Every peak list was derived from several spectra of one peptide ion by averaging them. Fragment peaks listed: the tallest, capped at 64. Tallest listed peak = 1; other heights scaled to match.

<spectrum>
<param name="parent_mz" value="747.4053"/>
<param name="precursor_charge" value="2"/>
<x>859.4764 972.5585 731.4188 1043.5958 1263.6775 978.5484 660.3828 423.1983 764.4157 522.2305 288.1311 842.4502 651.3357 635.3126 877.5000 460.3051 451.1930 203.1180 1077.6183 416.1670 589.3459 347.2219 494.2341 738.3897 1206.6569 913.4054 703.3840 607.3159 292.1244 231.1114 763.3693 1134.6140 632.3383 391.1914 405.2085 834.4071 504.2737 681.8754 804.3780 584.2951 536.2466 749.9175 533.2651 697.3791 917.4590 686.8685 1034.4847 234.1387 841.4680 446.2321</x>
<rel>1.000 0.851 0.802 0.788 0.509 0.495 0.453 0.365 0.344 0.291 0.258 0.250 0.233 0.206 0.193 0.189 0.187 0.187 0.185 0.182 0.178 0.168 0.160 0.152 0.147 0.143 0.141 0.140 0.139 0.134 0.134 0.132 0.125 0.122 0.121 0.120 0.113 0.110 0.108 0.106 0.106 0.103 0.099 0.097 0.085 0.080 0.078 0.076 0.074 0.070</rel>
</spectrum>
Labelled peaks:
y_2	234.1387
y_3	347.2219
y_4	460.3051
y_5	589.3459
y_6	660.3828
y_7	731.4188
y_8	859.4764
y_9	972.5585
y_10	1043.5958
y_11	1206.6569
y_12	1263.6775
y_12(2+)	632.3383
y_13(2+)	681.8754
b_2	231.1114
b_3	288.1311
b_4	451.1930
b_5	522.2305
b_6	635.3126
b_7	763.3693
b_8	834.4071
b_10	1034.4847
y_8-H2O	841.4680
y_8-NH3	842.4502
a_2	203.1180
a_4	423.1983
a_5	494.2341
a_6	607.3159
parent-H2O(2+)	738.3897
internal-GYA	292.1244
internal-VGYA	391.1914
internal-GYAL	405.2085
Ranking:
1. MVGYALQAAEILSK (almost certain)
Chemical formula: C67H112N16O20S | Calculated mass: 1492.7960 Da | Intensity explained: 74% | Order taken from the database: S13-K14

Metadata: Sampled organism(s): Zea mays. Spectra were acquired by CID fragmentation.